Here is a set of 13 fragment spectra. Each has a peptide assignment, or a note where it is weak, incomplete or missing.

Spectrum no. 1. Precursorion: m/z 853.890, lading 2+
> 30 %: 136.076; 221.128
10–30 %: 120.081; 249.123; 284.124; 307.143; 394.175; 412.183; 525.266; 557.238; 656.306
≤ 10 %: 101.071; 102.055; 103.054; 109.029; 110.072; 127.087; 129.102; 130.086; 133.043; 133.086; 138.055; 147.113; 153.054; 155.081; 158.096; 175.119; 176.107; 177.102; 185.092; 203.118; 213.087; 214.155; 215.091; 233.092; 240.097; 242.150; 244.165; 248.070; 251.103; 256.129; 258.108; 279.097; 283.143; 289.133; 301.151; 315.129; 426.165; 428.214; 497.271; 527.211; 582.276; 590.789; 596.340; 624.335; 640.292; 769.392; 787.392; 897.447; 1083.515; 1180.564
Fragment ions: 147.113 y1 | 307.143 y2 | 394.175 y3 | 557.238 y4 | 656.306 y5 | 769.392 y6 | 897.447 y7 | 1083.515 y9 | 1180.564 y10 | 590.789 y10 2+ | 249.123 b2 | 412.183 b3 | 527.211 b4 | 129.102 y1-H2O | 130.086 y1-NH3 | 289.133 y2-H2O | 582.276 y10-NH3 2+ | 221.128 a2 | 127.087 int(PG-CO) | 155.081 int(PG) | 185.092 int(DP-CO) | 213.087 int(DP) | 214.155 int(QI-CO) | 233.092 int(YS-H2O) | 240.097 int(EQ-H2O) | 242.150 int(QI) | 248.070 int(SC[+57.0215]) | 251.103 int(YS) | 258.108 int(EQ) | 279.097 int(YD) | 284.124 int(PGE) | 315.129 int(GEQ) | 426.165 int(FYD) | 428.214 int(GEQI) | 525.266 int(PGEQI) | 624.335 int(PGEQIV) | 101.071 imm(Q) | 102.055 imm(E) | 120.081 imm(F) | 133.043 imm(C(cam)) | 136.076 imm(Y)
Top hit: TFYDPGEQIVYSC[+57.0215]K - very high

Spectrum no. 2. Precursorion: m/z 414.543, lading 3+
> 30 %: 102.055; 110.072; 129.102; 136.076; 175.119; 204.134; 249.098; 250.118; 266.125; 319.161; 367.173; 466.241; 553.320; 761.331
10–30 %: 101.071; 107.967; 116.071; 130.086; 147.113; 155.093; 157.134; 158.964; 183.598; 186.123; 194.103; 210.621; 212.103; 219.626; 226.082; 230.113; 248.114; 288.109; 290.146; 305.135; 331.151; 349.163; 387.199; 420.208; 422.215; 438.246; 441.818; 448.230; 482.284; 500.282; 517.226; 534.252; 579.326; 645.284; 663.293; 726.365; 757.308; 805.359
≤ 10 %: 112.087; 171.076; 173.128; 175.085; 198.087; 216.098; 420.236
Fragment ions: 147.113 y1 | 204.134 y2 | 319.161 y3 | 420.208 y4 | 534.252 y5 | 663.293 y6 | 266.125 b2 | 367.173 b3 | 466.241 b4 | 579.326 b5 | 129.102 y1-H2O | 130.086 y1-NH3 | 186.123 y2-H2O | 517.226 y5-NH3 | 645.284 y6-H2O | 248.114 b2-H2O | 249.098 b2-NH3 | 349.163 b3-H2O | 175.085 b3-H2O 2+ | 448.230 b4-H2O | 438.246 a4 | 198.087 int(NT-H2O) | 212.103 int(QT-H2O) | 216.098 int(NT) | 230.113 int(QT) | 101.071 imm(Q) | 102.055 imm(E) | 110.072 imm(H)
Top hit: HQTVLENTN[+0.9840]GK - very high

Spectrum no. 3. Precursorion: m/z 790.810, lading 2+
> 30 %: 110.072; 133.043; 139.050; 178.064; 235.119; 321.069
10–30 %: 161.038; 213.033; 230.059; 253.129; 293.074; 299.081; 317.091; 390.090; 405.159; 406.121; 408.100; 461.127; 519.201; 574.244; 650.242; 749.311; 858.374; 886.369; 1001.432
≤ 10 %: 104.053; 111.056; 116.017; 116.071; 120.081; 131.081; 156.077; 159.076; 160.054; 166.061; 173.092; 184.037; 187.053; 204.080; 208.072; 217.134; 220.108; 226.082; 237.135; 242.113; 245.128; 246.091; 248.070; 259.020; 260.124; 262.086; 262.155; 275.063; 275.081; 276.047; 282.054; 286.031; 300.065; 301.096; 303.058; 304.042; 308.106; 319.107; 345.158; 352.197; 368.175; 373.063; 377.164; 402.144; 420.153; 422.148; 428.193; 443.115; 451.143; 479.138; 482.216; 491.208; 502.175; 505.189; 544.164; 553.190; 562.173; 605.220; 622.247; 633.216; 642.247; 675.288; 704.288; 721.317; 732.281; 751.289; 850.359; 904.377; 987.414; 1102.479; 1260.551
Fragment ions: 116.071 y1 | 253.129 y2 | 352.197 y3 | 904.377 y7 | 1001.432 y8 | 1102.479 y9 | 1260.551 y11 | 321.069 b2 | 408.100 b3 | 479.138 b4 | 235.119 y2-H2O | 303.058 b2-H2O | 390.090 b3-H2O | 461.127 b4-H2O | 562.173 b5-H2O | 133.043 a1 | 293.074 a2 | 451.143 a4 | 242.113 int(SAT-H2O) | 260.124 int(SAT) | 301.096 int(C[+57.0215]SA-H2O) | 319.107 int(C[+57.0215]SA) | 345.158 int(NMV) | 368.175 int(MVH) | 405.159 int(PFC[+57.0215]) | 406.121 int(C[+57.0215]NM) | 420.153 int(C[+57.0215]SAT) | 422.148 int(FC[+57.0215]N) | 482.216 int(NMVH) | 505.189 int(C[+57.0215]NMV) | 519.201 int(PFC[+57.0215]N) | 553.190 int(FC[+57.0215]NM) | 650.242 int(PFC[+57.0215]NM) | 749.311 int(PFC[+57.0215]NMV) | 104.053 imm(M) | 110.072 imm(H) | 120.081 imm(F)
Top hit: C[+57.0215]C[+57.0215]SATPFC[+57.0215]NMVHP - very high

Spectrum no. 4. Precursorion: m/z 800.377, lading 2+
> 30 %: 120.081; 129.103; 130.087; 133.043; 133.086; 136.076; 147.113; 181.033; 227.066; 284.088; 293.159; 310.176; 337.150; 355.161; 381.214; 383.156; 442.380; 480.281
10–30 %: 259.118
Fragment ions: 147.113 y1 | 310.176 y2 | 381.214 y3 | 480.281 y4 | 227.066 b2 | 284.088 b3 | 383.156 b4 | 129.103 y1-H2O | 130.087 y1-NH3 | 355.161 a4 | 120.081 imm(F) | 133.043 imm(C(cam)) | 136.076 imm(Y)
Top hit: EN[-17.0265]GVC[+57.0215]TEFSLVAYK - low

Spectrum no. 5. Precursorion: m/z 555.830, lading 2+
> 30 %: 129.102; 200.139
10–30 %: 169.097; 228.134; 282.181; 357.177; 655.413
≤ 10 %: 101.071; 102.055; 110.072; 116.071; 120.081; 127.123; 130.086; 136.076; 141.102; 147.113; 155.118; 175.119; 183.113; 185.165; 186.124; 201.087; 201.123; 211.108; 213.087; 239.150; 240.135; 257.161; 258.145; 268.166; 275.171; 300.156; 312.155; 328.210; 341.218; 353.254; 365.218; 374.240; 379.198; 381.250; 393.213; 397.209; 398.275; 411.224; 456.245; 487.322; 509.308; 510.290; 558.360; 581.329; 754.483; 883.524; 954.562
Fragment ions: 147.113 y1 | 275.171 y2 | 374.240 y3 | 487.322 y4 | 558.360 y5 | 655.413 y6 | 328.210 y6 2+ | 754.483 y7 | 883.524 y8 | 954.562 y9 | 228.134 b2 | 357.177 b3 | 456.245 b4 | 130.086 y1-NH3 | 257.161 y2-H2O | 258.145 y2-NH3 | 129.102 a1 | 200.139 a2 | 141.102 int(PA-CO) | 169.097 int(PA) | 201.087 int(AE) | 268.166 int(VPA) | 282.181 int(PAL) | 300.156 int(AEV) | 341.218 int(LVQ) | 381.250 int(VPAL) | 397.209 int(AEVP) | 509.308 int(PALVQ) | 101.071 imm(Q) | 102.055 imm(E)
Top hit: [+57.0215]-VAEVPALVQK - high

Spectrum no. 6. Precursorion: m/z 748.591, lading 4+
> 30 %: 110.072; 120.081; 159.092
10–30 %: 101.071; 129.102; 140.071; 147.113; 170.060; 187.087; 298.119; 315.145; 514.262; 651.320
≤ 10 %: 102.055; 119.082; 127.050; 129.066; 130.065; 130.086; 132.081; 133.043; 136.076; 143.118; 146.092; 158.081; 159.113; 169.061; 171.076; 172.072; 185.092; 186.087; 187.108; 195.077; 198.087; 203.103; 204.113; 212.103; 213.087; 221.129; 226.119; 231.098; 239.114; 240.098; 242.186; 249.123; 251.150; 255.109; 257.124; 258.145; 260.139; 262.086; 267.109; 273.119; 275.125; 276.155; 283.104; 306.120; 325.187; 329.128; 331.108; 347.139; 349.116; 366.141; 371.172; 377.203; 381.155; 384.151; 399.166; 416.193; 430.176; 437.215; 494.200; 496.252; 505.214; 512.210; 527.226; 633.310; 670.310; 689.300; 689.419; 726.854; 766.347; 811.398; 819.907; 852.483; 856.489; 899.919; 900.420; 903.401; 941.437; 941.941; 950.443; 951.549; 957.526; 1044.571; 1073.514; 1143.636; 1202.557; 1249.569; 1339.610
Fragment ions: 147.113 y1 | 276.155 y2 | 377.203 y3 | 514.262 y4 | 651.320 y5 | 766.347 y6 | 903.401 y7 | 1073.514 y9 | 1202.557 y10 | 1339.610 y11 | 670.310 y11 2+ | 726.854 y12 2+ | 819.907 y14 2+ | 899.919 y15 2+ | 950.443 y16 2+ | 231.098 b2 | 129.102 y1-H2O | 130.086 y1-NH3 | 258.145 y2-H2O | 496.252 y4-H2O | 249.123 y4-NH3 2+ | 633.310 y5-H2O | 941.437 y16-H2O 2+ | 213.087 b2-H2O | 399.166 b3-H2O | 527.226 b4-H2O | 102.055 a1 | 203.103 a2 | 159.113 int(SV-CO) | 172.072 int(GN) | 186.087 int(QG) | 187.108 int(SV) | 239.114 int(HT) | 251.150 int(LH) | 255.109 int(GNT-H2O) | 257.124 int(QQ) | 262.086 int(TC[+57.0215]) | 267.109 int(HE) | 273.119 int(GNT) | 275.125 int(HH) | 315.145 int(WQ) | 329.128 int(C[+57.0215]SV-H2O) | 331.108 int(TC[+57.0215]S-H2O) | 347.139 int(C[+57.0215]SV) | 349.116 int(TC[+57.0215]S) | 416.193 int(TWQ) | 437.215 int(LHEG) | 505.214 int(HHTE) | 101.071 imm(Q) | 110.072 imm(H) | 120.081 imm(F) | 133.043 imm(C(cam)) | 159.092 imm(W) | 900.420 y15 2+ 13C | 941.941 y16-H2O 2+ 13C
Top hit: ETWQQGNTFTC[+57.0215]SVLHEGLHN[+0.9840]HHTEK - very high

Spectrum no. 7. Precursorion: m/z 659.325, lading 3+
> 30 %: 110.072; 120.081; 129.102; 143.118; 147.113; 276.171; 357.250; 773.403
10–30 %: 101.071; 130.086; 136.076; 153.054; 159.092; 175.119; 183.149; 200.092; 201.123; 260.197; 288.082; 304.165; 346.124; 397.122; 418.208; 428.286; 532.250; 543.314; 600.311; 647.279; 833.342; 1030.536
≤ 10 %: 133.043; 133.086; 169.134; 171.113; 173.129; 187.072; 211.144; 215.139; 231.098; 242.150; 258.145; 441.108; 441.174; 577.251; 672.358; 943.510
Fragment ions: 147.113 y1 | 260.197 y2 | 357.250 y3 | 428.286 y4 | 543.314 y5 | 672.358 y6 | 773.403 y7 | 943.510 y9 | 1030.536 y10 | 304.165 b2 | 418.208 b3 | 532.250 b4 | 647.279 b5 | 833.342 b7 | 130.086 y1-NH3 | 129.102 a1 | 276.171 a2 | 143.118 int(GI-CO) | 171.113 int(GI) | 173.129 int(LS-CO) | 183.149 int(PL-CO) | 187.072 int(DA) | 201.123 int(LS) | 211.144 int(PL) | 215.139 int(IT) | 231.098 int(TE) | 258.145 int(LSG) | 346.124 int(TED) | 120.081 imm(F)
Top hit: [+57.0215]-VFNNDADLSGITEDAPLK - moderate

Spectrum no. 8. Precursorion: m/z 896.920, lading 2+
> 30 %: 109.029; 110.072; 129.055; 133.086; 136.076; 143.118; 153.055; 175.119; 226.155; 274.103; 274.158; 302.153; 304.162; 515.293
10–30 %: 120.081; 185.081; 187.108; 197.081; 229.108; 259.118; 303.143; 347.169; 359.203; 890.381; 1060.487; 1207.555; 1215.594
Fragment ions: 175.119 y1 | 304.162 y2 | 890.381 y8 | 1060.487 y10 | 1207.555 y11 | 274.103 b3 | 120.081 imm(F)
Top hit: SADVNVFAVGVEDADER - high

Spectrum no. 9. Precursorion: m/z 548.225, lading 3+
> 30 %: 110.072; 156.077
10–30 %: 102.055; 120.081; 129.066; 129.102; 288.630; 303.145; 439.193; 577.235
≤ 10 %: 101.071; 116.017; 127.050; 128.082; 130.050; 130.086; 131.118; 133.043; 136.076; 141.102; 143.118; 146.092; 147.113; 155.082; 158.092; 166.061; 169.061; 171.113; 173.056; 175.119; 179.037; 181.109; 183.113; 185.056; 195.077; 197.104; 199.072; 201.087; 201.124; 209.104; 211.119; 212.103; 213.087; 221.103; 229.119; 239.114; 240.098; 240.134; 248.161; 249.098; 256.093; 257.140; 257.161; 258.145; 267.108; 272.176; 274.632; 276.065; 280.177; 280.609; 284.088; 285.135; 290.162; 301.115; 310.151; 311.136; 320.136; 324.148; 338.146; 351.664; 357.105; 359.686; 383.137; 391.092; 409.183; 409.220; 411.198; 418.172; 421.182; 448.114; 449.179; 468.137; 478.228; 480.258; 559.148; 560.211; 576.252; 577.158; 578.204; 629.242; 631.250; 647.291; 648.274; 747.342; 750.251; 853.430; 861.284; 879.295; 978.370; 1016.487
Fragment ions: 156.077 y1 | 303.145 y2 | 418.172 y3 | 578.204 y4 | 750.251 y6 | 879.295 y7 | 978.370 y8 | 285.135 y2-H2O | 861.284 y7-H2O | 239.114 b2-H2O | 240.098 b2-NH3 | 310.151 b3-H2O | 311.136 b3-NH3 | 439.193 b4-H2O | 576.252 b5-H2O | 577.235 b5-NH3 | 288.630 b5-H2O 2+ | 647.291 b6-H2O | 648.274 b6-NH3 | 324.148 b6-H2O 2+ | 747.342 b7-NH3 | 101.071 a1 | 143.118 int(AV-CO) | 171.113 int(AV) | 173.056 int(GD) | 181.109 int(HA-CO) | 201.087 int(AE) | 201.124 int(VE-CO) | 209.104 int(HA) | 229.119 int(VE) | 249.098 int(EH-H2O) | 267.108 int(EH) | 276.065 int(DC[+57.0215]) | 320.136 int(AEH-H2O) | 338.146 int(AEH) | 391.092 int(DC[+57.0215]D) | 409.183 int(AEHA) | 448.114 int(GDC[+57.0215]D) | 102.055 imm(E) | 110.072 imm(H) | 120.081 imm(F) | 133.043 imm(C(cam))
Top hit: QQAEHAVEGDC[+57.0215]DFH - very high

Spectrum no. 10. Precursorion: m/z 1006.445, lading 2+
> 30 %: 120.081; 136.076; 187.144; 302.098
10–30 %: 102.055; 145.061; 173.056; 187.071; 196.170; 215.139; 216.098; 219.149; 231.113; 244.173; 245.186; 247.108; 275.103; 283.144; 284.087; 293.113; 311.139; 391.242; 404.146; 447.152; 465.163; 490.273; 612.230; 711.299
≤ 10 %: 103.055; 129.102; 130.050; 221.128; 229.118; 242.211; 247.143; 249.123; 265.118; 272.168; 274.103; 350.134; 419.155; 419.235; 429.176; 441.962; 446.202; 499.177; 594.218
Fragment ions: 245.186 y2 | 173.056 b2 | 302.098 b3 | 465.163 b4 | 612.230 b5 | 711.299 b6 | 284.087 b3-H2O | 447.152 b4-H2O | 594.218 b5-H2O | 145.061 a2 | 274.103 a3 | 187.071 int(GE) | 187.144 int(TI-CO) | 215.139 int(TI) | 216.098 int(NT) | 219.149 int(FV-CO) | 221.128 int(TF-CO) | 229.118 int(VE) | 231.113 int(TF-H2O) | 247.143 int(FV) | 249.123 int(TF) | 265.118 int(EY-CO) | 275.103 int(EY-H2O) | 283.144 int(YF-CO) | 293.113 int(EY) | 311.139 int(YF) | 350.134 int(GEY) | 102.055 imm(E) | 120.081 imm(F) | 136.076 imm(Y)
Top hit: DGEYFVEYDGENTFTIL - high

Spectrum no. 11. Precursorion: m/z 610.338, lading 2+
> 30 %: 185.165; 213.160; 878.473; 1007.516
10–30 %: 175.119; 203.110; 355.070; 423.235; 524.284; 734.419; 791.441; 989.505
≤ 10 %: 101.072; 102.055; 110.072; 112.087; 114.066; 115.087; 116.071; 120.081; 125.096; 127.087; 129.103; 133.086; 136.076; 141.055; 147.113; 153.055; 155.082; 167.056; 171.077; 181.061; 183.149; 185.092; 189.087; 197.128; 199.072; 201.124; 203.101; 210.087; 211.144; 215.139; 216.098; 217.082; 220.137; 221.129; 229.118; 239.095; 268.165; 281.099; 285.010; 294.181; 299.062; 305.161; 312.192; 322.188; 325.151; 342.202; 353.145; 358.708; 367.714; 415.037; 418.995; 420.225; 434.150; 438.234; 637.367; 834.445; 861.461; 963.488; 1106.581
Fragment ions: 175.119 y1 | 322.188 y2 | 423.235 y3 | 524.284 y4 | 637.367 y5 | 734.419 y6 | 367.714 y6 2+ | 791.441 y7 | 878.473 y8 | 1007.516 y9 | 1106.581 y10 | 213.160 b2 | 342.202 b3 | 305.161 y2-NH3 | 358.708 y6-H2O 2+ | 989.505 y9-H2O | 185.165 a2 | 127.087 int(GP-CO) | 155.082 int(GP) | 183.149 int(PL-CO) | 185.092 int(TT-H2O) | 189.087 int(Q[+0.9840]S-CO) | 197.128 int(LT-H2O) | 199.072 int(Q[+0.9840]S-H2O) | 201.124 int(VQ[+0.9840]-CO) | 203.101 int(TT) | 211.144 int(PL) | 215.139 int(LT) | 217.082 int(Q[+0.9840]S) | 229.118 int(VQ[+0.9840]) | 268.165 int(GPL) | 294.181 int(PLT-H2O) | 312.192 int(PLT) | 112.087 imm(R-NH3) | 120.081 imm(F)
Top hit: LVQ[+0.9840]SGPLTTFR - very high

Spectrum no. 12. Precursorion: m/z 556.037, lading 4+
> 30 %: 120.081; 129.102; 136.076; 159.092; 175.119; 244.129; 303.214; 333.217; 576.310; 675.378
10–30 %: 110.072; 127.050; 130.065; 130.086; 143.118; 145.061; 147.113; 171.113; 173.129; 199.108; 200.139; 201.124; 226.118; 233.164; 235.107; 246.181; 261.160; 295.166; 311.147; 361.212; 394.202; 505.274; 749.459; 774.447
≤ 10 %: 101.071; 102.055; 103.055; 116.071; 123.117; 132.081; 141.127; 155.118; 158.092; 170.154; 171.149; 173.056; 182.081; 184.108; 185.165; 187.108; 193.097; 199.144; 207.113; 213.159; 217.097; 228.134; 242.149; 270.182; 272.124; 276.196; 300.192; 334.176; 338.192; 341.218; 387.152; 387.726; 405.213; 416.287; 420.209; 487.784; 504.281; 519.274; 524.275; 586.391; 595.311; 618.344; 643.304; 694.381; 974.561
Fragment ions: 175.119 y1 | 303.214 y2 | 505.274 y4 | 576.310 y5 | 675.378 y6 | 338.192 y6 2+ | 774.447 y7 | 387.726 y7 2+ | 974.561 y9 | 487.784 y9 2+ | 173.056 b1 | 272.124 b2 | 387.152 b3 | 158.092 y1-NH3 | 145.061 a1 | 244.129 a2 | 143.118 int(VA-CO) | 171.113 int(VA) | 171.149 int(VV-CO) | 173.129 int(SI-CO) | 185.165 int(IV-CO) | 199.144 int(VV) | 200.139 int(LN-CO) | 201.124 int(SI) | 207.113 int(FS-CO) | 213.159 int(IV) | 217.097 int(FS-H2O) | 228.134 int(LN) | 235.107 int(FS) | 270.182 int(VVA) | 300.192 int(SIV) | 120.081 imm(F) | 159.092 imm(W)
Top hit: [+57.0215]-DVDKLNGDWFSIVVASDKR - high

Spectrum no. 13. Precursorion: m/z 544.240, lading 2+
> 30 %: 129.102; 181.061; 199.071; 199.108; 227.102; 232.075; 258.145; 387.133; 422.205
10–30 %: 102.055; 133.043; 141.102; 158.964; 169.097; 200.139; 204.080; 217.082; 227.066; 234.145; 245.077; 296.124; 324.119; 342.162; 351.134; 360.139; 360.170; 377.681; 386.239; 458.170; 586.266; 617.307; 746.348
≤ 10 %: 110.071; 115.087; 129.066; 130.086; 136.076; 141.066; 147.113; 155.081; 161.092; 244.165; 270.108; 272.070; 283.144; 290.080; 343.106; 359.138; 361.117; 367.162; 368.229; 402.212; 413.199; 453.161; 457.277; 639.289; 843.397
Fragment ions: 161.092 y2 | 258.145 y3 | 386.239 y4 | 457.277 y5 | 617.307 y6 | 746.348 y7 | 843.397 y8 | 422.205 y8 2+ | 245.077 b2 | 368.229 y4-H2O | 413.199 y8-H2O 2+ | 227.066 b2-H2O | 324.119 b3-H2O | 453.161 b4-H2O | 102.055 a1 | 217.082 a2 | 343.106 int(EC[+57.0215]A-H2O) | 360.170 int(C[+57.0215]AK) | 361.117 int(EC[+57.0215]A) | 387.133 int(PEC[+57.0215]) | 458.170 int(PEC[+57.0215]A) | 586.266 int(PEC[+57.0215]AK) | 133.043 imm(C(cam))
Top hit: EDPEC[+57.0215]AKPAA - very high

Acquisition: This sample is of Rattus norvegicus origin. Scent marks, urine or clitoral gland extracts diluted in 25 mM ammonium bicarbonate, in-solution trypsin digestion; nanoLC C18 (50 cm) 3-40% acetonitrile gradient, Q Exactive or Q Exactive HF, DDA top-10 HCD, label-free quantification. The digest was prepared with trypsin.